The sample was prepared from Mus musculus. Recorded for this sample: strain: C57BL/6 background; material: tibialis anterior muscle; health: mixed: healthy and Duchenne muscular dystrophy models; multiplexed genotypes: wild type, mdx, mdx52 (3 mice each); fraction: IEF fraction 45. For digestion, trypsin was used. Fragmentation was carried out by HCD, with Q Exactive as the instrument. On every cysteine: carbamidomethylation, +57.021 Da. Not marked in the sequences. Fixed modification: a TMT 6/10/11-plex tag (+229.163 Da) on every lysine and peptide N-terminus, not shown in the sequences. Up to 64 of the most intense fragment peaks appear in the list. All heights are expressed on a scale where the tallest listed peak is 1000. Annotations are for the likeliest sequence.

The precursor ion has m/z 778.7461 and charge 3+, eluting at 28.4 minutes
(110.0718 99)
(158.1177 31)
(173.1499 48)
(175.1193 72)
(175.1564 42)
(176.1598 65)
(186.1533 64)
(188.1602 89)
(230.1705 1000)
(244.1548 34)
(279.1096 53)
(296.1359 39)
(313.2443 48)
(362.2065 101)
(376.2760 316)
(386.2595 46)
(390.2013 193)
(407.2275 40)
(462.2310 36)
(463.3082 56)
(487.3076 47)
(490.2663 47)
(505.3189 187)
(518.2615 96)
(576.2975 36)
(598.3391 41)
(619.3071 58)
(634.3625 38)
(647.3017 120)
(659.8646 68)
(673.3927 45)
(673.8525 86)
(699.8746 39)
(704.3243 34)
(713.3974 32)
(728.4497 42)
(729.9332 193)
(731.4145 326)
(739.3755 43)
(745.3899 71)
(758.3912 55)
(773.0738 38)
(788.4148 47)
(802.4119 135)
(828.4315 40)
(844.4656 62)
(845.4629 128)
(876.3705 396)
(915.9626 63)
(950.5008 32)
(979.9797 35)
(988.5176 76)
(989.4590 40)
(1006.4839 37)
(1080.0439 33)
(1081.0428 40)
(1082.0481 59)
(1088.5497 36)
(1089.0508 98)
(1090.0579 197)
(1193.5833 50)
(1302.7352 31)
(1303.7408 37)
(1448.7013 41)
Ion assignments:
376.2760,y1+
505.3189,y2+
634.3625,y3+
731.4145,y4+
845.4629,y5+
988.5176,y6+
673.3927,y7++
729.9332,y8++
844.4656,y11++
390.2013,b1+
518.2615,b2+
647.3017,b3+
704.3243,b4+
876.3705,b6+
989.4590,b7+
745.3899,b9++
802.4119,b10++
979.9797,b13++
487.3076,y2-H2O+
244.1548,y2-H2O++
713.3974,y4-H2O+
828.4315,y5-NH3+
362.2065,a1+
490.2663,a2+
619.3071,a3+
773.0738,p-NH3+++
728.4497,int(IKE(me)N)
230.1705,whole tag
Peptide candidates: {"CQEGGDIKE(me)NPEEK": "strong, 90%"}
Modified residues: methylation on E9
Elemental formula: C90[13C]12H167N22[15N]3O34S
Calculated monoisotopic mass: 2333.2142 Da
Error: +1.0 ppm
Explained intensity: 66%
Cleavages seen: 12 of 13
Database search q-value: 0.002
From protein: Junctophilin-1 (Jph1, Q9ET80)
Residues: 428-441
Species: Mus musculus
Measured neutral mass: 2333.216 Da
Order not fixed by the main ion series: G5-D6